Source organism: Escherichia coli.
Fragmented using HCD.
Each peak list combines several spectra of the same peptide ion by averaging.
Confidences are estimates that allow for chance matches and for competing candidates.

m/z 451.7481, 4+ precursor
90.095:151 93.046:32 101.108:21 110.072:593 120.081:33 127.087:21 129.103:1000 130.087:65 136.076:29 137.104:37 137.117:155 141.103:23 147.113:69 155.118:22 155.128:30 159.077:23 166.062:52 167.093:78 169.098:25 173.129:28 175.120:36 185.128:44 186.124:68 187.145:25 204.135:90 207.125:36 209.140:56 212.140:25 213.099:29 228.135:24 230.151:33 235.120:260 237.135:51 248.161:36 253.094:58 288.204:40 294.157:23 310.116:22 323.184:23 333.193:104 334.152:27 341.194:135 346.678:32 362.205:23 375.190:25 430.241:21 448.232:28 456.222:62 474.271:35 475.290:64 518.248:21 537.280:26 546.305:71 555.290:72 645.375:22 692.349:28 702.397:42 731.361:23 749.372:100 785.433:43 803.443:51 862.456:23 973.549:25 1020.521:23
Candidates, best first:
#1 TK(+8.01)PHVNVGTIGHVDHGK, 0.99
Modified residues: a heavy SILAC label on K2; Backbone bonds with an ion: 9 of 16; Order not fixed by the main ion series: T1-V7, G8-T9
Fragment assignments:
101.108  immonium K
110.072  immonium H
129.103  y1-H2O
130.087  y1-NH3
147.113  y1
186.124  y2-H2O
204.135  y2
294.157  internal GHV
310.116  internal DHG
323.184  y3-H2O
341.194  y3
346.678  y6 2+
375.190  y7 2+
448.232  internal PHVN
456.222  y4
537.280  y5-H2O
555.290  y5
692.349  y6
731.361  y7-H2O
749.372  y7
862.456  y8
1020.521  y10